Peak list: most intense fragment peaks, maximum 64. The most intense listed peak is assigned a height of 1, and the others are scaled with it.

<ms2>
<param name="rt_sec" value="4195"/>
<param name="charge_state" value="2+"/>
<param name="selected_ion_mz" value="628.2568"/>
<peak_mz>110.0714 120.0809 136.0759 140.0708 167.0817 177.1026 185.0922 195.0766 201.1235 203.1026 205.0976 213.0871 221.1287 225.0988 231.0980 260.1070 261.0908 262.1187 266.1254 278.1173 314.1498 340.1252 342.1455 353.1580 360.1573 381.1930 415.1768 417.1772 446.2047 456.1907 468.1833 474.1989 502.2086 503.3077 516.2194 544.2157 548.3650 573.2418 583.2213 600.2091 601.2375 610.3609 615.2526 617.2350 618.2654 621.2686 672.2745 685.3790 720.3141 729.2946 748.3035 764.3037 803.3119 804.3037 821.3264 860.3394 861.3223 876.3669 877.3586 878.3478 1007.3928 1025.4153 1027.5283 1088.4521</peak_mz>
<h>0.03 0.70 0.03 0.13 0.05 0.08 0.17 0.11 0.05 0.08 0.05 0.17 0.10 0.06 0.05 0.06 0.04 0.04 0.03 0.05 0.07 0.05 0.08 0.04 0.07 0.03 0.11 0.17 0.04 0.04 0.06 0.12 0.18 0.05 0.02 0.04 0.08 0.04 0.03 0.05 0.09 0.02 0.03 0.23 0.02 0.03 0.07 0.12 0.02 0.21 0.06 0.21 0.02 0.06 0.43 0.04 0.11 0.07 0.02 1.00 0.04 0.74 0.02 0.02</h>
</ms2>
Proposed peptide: ETFGGFDSHQM 99%
Mods: none
Chemical formula: C54H74N14O19S
Calculated mass: 1254.4975 Da
Precursor error: +1.2 ppm
Matched intensity: 72%
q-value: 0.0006
Measured neutral mass: 1254.499 Da
Explained peaks: 878.35 = y8; 1025.42 = y9; 120.08 = F immonium; 821.33 = y7; 617.24 = y5; 764.30 = y6; 502.21 = y4; 417.18 = b4-H2O; 213.09 = b2-H2O; 474.20 = b5-H2O; 415.18 = y3; 861.32 = y8-NH3; 203.10 = a2; 177.10 = internal FG-CO; 360.16 = b3-H2O; 260.11 = y2-H2O; 804.30 = y7-NH3; 225.10 = internal SH; 468.18 = internal DSHQ; 600.21 = y5-NH3; 205.10 = internal FG; 231.10 = b2; 340.13 = internal DSH; 278.12 = y2; 262.12 = internal FGG; 860.34 = y8-H2O; 261.09 = y2-NH3; 353.16 = internal SHQ; 266.13 = internal HQ; 110.07 = H immonium; 621.27 = b6-H2O; 1088.45 = b10-H2O; 803.31 = y7-H2O

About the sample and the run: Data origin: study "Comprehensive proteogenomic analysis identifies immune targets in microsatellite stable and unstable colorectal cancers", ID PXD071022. The sample analysed here came from Homo sapiens. Sample details: material: primary tumor tissue (colon); clinical group: colorectal adenocarcinoma; extract: HLA class I peptides (W6/32 immunoprecipitation). Was there a digestion step? No, the peptides were measured without protease treatment. Source instrument: Orbitrap Ascend.